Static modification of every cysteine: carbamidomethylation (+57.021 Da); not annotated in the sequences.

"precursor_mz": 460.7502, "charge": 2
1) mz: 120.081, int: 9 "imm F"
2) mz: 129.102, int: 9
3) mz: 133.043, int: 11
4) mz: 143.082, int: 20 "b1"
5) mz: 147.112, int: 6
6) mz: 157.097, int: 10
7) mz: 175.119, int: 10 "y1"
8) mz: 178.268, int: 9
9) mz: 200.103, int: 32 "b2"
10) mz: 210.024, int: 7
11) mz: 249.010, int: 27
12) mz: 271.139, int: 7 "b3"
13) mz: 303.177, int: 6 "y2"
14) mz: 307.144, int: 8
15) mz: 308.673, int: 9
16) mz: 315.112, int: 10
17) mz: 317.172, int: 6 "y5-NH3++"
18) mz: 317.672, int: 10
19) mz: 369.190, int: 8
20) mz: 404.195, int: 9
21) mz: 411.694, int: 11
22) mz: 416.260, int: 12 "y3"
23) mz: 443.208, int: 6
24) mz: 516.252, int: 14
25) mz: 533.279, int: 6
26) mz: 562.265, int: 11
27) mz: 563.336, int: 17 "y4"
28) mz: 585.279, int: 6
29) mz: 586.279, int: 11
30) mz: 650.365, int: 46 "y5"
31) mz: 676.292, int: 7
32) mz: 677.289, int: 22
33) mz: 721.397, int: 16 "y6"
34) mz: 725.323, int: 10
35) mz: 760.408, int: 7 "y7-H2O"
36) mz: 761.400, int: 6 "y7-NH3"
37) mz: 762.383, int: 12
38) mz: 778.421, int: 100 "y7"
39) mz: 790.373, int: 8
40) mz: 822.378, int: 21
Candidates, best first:
- (carb)-VGASFLQR (prob. 85%)
- anything else (prob. 15%)
Modified residues: carbamylation on the N-terminus | Chemical formula: C40H65N13O12 | Calculated monoisotopic mass: 919.4876 Da | Precursor error: -1.9 ppm | Explained intensity: 52% | Cleavages seen: 7 of 7 | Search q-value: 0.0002 | Protein's organism: Mus musculus | Measured neutral mass: 919.486 Da

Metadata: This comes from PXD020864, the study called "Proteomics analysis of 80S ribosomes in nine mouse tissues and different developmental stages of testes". Derived from Mus musculus. Sample details: material: kidney; time: adult; extract: 80S ribosome (monosome) proteins. Peptides were produced with trypsin as the protease. Mass spectrometer: Orbitrap Fusion Lumos. Fragmentation method: HCD.